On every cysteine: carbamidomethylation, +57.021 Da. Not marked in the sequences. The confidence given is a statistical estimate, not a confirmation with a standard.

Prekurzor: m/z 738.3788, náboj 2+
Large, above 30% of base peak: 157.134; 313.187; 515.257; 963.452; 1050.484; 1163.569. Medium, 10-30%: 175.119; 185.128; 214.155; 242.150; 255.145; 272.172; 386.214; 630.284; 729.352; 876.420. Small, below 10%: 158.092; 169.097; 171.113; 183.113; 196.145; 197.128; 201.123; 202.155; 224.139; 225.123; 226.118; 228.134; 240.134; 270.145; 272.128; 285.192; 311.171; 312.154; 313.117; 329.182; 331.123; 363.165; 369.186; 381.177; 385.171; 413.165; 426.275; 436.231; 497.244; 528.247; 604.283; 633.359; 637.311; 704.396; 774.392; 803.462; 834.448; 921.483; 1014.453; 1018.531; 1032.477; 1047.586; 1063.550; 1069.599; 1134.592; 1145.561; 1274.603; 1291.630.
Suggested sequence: ALQISSFVDENPR - firm
Modifications: none
Share of listed intensity explained: 80%
Cleavages seen: 11 of 12
Explained peaks:
157.134: a2
158.092: y1-NH3
175.119: y1
183.113: int(IS-H2O)
185.128: b2
201.123: int(IS)
214.155: int(LQ-CO)
242.150: int(LQ)
255.145: y2-NH3
272.172: y2
285.192: a3
311.171: int(QIS-H2O)
313.187: b3
329.182: int(QIS)
369.186: y3-NH3
386.214: y3
426.275: b4
497.244: y4-H2O
515.257: y4
630.284: y5
637.311: y11-H2O²⁺
729.352: y6
876.420: y7
963.452: y8
1032.477: y9-H2O
1050.484: y9
1145.561: y10-H2O
1163.569: y10
1274.603: y11-NH3
1291.630: y11

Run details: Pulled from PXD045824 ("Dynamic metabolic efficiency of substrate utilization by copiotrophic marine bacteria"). Organisms in this study: Alteromonas macleodii and Ruegeria pomeroyi DSS-3. Experimental condition: strain: DSS-3; material: cells; medium: glucose + acetate. Digestion: trypsin. Data were collected on Orbitrap Fusion.